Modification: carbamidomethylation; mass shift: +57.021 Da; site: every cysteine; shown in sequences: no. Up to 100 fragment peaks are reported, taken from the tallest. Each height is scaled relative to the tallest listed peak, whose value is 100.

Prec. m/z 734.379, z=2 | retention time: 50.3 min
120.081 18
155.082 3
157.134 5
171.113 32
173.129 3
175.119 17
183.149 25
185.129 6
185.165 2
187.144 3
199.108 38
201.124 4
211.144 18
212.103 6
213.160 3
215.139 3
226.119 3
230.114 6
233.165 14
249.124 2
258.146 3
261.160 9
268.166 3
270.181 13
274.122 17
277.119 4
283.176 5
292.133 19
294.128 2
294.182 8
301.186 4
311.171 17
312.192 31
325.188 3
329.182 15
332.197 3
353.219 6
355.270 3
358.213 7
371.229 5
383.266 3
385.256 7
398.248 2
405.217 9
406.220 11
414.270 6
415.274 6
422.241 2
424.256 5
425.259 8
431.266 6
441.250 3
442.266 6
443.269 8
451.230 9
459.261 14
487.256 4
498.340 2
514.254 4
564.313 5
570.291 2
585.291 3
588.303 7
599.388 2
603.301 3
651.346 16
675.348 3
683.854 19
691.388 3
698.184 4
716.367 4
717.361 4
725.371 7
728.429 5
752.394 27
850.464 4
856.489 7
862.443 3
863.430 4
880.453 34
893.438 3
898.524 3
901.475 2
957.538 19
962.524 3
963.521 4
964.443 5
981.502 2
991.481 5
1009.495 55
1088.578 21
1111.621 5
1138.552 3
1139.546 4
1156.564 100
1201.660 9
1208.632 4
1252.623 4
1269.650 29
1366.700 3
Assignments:
m/z 175.119: y1 +R
m/z 451.230: y3 +FE
m/z 564.313: y4 +L
m/z 651.346: y5 +S
m/z 752.394: y6 +T
m/z 880.453: y7 +Q
m/z 1009.495: y8 +E
m/z 1156.564: y9 +F
m/z 1269.650: y10 +I
m/z 1366.700: y11 +P
m/z 683.854: y11(2+)
m/z 199.108: b2 +TP
m/z 312.192: b3 +I
m/z 459.261: b4 +F
m/z 588.303: b5 +E
m/z 716.367: b6 +Q
m/z 862.443: y7-18
m/z 863.430: y7-17
m/z 991.481: y8-18
m/z 1138.552: y9-18
m/z 1139.546: y9-17
m/z 1252.623: y10-17
m/z 294.182: b3-18
m/z 441.250: b4-18
m/z 570.291: b5-18
m/z 171.113: a2
m/z 431.266: a4
m/z 725.371: precursor-18(2+)
m/z 173.129: SL-28 internal
m/z 183.149: PI-28 internal
m/z 201.124: SL internal
m/z 211.144: PI internal
m/z 212.103: QT-18 internal
m/z 230.114: QT internal
m/z 233.165: IF-28 internal
m/z 249.124: FE-28 internal
m/z 261.160: IF internal
m/z 277.119: FE internal
m/z 358.213: PIF internal
m/z 487.256: PIFE internal
m/z 120.081: imm(F)
Rank 1: TPIFEQTSLFER
Confidence: 0.99
Formula: C67H102N16O21 | Explained intensity: 64% | Bond coverage: 10 of 11 | Taxon: Synechocystis sp. | Measured neutral mass: 1466.743 Da | Residues whose order the peaks leave open: F10-E11

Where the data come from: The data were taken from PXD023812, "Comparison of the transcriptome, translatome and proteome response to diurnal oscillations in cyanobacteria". Sample from Synechocystis sp. PCC 6803 substr. GT-I. Bead-beating lysis in 8 M urea/TEAB, DTT/CAA reduction-alkylation, Lys-C then trypsin digestion, C18 Sep-Pak cleanup; nanoLC on 50 cm C18 column, 90 min gradient, Q Exactive HF data-dependent Top 8 acquisition. Conditions of this sample: strain: PCC 6803 substrain GT-I; material: cells; medium: BG-11; setting: turbidostat photobioreactor, artificial day-night light regime, 7% CO2. Peptides were produced with trypsin as the protease. Measured on Q Exactive HF (HCD).